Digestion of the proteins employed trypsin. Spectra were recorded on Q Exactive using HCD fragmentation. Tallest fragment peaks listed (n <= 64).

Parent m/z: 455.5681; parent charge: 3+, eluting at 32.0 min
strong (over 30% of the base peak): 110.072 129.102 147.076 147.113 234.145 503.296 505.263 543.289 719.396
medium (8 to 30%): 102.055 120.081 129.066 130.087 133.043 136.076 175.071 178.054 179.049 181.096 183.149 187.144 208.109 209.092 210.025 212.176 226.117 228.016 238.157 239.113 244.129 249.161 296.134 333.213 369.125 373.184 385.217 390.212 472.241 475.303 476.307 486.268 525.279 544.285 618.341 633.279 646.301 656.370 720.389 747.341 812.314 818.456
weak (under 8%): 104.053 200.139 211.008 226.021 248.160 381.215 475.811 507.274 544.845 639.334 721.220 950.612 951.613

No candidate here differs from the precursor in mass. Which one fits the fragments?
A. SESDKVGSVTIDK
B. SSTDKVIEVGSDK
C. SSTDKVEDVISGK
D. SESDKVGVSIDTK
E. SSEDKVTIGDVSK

E
Matched b and y ions: 5 for A, 4 for B, 5 for C, 6 for D and 11 for E.

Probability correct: 99%
Peak labels: 102.055 (imm(E)), 129.102 (y1-H2O), 130.087 (y1-NH3), 147.076 (a2), 147.113 (y1), 175.071 (b2), 234.145 (y2), 244.129 (y5-H2O++), 333.213 (y3), 472.241 (internal EDKV), 505.263 (y5), 618.341 (y6), 639.334 (y12++), 646.301 (b6), 719.396 (y7), 747.341 (b7), 818.456 (y8)